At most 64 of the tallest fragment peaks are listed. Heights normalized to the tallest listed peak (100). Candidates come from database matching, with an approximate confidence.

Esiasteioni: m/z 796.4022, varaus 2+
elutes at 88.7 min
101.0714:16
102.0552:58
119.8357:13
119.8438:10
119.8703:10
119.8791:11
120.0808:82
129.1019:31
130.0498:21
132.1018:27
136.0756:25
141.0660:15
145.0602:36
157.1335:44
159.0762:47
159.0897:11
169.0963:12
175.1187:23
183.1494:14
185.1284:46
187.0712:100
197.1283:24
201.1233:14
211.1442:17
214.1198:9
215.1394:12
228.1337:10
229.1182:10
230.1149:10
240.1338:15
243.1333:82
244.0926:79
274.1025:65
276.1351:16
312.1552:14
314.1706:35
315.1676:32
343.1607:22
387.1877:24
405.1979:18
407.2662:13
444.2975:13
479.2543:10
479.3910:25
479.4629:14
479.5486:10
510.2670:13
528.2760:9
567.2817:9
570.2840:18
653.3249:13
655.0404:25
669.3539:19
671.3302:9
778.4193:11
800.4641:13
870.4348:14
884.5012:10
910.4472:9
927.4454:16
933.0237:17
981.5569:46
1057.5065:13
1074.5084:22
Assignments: 187.07 (b2) | 120.08 (F immonium) | 243.13 (y2-H2O) | 244.09 (b3) | 274.10 (int(SGE)) | 102.06 (E immonium) | 159.08 (a2) | 315.17 (a4) | 132.10 (y1) | 387.19 (y4-H2O) | 1074.51 (b12) | 343.16 (b4) | 570.28 (b7) | 405.20 (y4) | 276.14 (int(AGF)) | 101.07 (Q immonium) | 927.45 (b11) | 870.43 (b10) | 1057.51 (b12-NH3) | 653.32 (b8-H2O) | 228.13 (int(AGV)) | 671.33 (b8) | 214.12 (int(GVG))
Best candidate: DAGVGGLTQAGFLSGEL (99%)
Modified residues: none | Precursor mass error: +0.6 ppm | Backbone bonds with an ion: 10 of 16 | Protein match: Transcription factor E2-alpha (TCF3, P15923) | Peptide ends: one end was not made by the enzyme | Residues whose order the peaks leave open: D1-A2, G5-L7, Q9-A10, S14-E16

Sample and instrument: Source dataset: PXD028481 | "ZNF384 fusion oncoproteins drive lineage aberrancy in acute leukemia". The specimen is from Homo sapiens. Enzymatic digestion was performed using trypsin. MS/MS on Q Exactive, fragmentation by HCD.